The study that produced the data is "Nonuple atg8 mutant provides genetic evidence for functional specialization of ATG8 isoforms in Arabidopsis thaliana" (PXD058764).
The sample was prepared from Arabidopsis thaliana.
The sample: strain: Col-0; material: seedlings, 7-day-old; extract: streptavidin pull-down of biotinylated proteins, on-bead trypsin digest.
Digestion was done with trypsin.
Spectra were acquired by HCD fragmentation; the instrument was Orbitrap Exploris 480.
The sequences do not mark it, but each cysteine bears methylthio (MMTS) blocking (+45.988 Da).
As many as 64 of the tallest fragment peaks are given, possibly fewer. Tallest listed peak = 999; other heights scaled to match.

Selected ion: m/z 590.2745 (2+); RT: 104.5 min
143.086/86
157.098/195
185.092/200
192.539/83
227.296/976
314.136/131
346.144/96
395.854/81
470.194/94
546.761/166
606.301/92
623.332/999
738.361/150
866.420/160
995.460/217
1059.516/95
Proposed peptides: {"SPEQDPFFGR": "99%"}
Modifications: none
Calculated monoisotopic mass: 1178.5356 Da
Precursor mass error: -1.0 ppm
Cleavages seen: 5 of 9
Precursor neutral mass: 1178.534 Da
Termini: one end was not made by the enzyme
Assignments:
y5 623.332
y8 995.460
b2 185.092
a2 157.098
y9++ 546.761
y7 866.420
y6 738.361
b3 314.136
y5-NH3 606.301